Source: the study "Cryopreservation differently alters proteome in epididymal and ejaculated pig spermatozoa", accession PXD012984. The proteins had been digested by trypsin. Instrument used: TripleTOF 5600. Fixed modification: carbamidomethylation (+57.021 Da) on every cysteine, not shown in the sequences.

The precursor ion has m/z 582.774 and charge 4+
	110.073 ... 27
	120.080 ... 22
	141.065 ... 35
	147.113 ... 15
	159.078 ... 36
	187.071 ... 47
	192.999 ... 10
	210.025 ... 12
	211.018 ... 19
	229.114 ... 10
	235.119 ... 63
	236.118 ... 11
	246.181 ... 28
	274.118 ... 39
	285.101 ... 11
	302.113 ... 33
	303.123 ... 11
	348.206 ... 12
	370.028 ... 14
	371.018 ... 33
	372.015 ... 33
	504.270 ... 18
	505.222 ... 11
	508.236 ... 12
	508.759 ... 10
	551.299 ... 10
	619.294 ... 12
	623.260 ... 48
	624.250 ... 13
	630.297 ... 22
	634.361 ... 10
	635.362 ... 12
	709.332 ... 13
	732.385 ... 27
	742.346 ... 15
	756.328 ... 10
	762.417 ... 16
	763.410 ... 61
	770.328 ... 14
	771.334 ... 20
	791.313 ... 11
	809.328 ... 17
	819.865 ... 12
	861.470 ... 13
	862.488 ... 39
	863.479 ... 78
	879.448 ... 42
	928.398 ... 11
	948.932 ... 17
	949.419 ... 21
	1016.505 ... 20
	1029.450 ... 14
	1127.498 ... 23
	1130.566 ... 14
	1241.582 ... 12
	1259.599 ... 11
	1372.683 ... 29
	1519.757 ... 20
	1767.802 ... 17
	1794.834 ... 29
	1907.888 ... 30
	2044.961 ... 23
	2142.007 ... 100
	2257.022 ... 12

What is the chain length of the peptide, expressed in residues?
Residues: 19.

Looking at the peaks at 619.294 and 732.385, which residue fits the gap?
The residue mass of leucine or isoleucine (L/I) is 113.084, which matches the gap of 113.091.

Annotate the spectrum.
[(147.11, "y1"), (246.18, "y2"), (504.27, "y4"), (619.29, "y5"), (732.39, "y6"), (879.45, "y7"), (1016.51, "y8"), (508.76, "y8^2"), (1130.57, "y9"), (1259.60, "y10"), (630.30, "y10^2"), (1372.68, "y11"), (1519.76, "y12"), (1794.83, "y14"), (1907.89, "y15"), (2044.96, "y16"), (2142.01, "y17"), (2257.02, "y18"), (187.07, "b2"), (809.33, "b7"), (1241.58, "y10-H2O"), (791.31, "b7-H2O"), (159.08, "a2"), (235.12, "int(PH)"), (348.21, "int(PHL)"), (508.24, "int(PHLC)"), (623.26, "int(PHLCD)"), (770.33, "int(PHLCDF)"), (110.07, "Imm-H"), (120.08, "Imm-F")]

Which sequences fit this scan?
#1 ADPHLCDFLENHFLDEEVK, probability 90%

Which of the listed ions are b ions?
b2 and b7.

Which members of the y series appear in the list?
y1, y2, y4, y5, y6, y7, y8, y9, y10, y11, y12, y14, y15, y16, y17 and y18.